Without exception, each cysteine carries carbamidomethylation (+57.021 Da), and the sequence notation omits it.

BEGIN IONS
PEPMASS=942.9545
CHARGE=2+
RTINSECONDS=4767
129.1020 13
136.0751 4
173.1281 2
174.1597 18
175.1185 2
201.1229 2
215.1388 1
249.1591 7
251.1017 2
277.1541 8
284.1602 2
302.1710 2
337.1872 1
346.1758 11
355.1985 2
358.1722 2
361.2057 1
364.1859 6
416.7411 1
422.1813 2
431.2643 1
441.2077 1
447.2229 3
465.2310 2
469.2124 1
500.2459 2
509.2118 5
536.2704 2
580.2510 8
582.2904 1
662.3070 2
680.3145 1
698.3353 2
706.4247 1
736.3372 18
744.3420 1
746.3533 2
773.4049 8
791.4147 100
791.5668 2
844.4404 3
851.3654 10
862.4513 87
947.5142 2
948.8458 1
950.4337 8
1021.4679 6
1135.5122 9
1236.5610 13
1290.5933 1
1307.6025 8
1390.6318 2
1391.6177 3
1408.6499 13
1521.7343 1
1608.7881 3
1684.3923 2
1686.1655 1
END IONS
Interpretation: IYSITATNAVDGVASSCR, high, 90%
Modifications: only the fixed ones | Precursor error: -5.5 ppm | Share of listed intensity explained: 36% | Backbone bonds with an ion: 14 of 17 | Order taken from the database: I1-Y2, G12-V13, S16-C17
Fragment ions: 175.1185 y1+ | 422.1813 y3+ | 509.2118 y4+ | 580.2510 y5+ | 736.3372 y7+ | 851.3654 y8+ | 950.4337 y9+ | 1021.4679 y10+ | 1135.5122 y11+ | 1236.5610 y12+ | 1307.6025 y13+ | 1408.6499 y14+ | 1521.7343 y15+ | 277.1541 b2+ | 364.1859 b3+ | 1390.6318 y14-H2O+ | 1391.6177 y14-NH3+ | 346.1758 b3-H2O+ | 249.1591 a2+ | 284.1602 internal SIT-H2O | 302.1710 internal SIT | 358.1722 internal ATNA | 465.2310 internal YSIT | 136.0751 imm(Y)

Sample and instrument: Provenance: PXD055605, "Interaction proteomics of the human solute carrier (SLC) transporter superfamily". The sample was sourced from Homo sapiens. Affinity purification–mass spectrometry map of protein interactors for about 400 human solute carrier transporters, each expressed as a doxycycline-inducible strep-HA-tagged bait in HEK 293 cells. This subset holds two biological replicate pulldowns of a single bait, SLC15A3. Experimental condition: strain: HEK 293 Jump In T-REx; material: cells; genotype: overexpression of strep-HA-tagged SLC15A3; treatment: doxycycline induction; dose: 1 µg/mL doxycycline; time: 24 h induction; medium: high-glucose DMEM with 10% FBS; extract: StrepTactin affinity purification. The peptides come from proteins digested with trypsin. Setup: Q Exactive, HCD.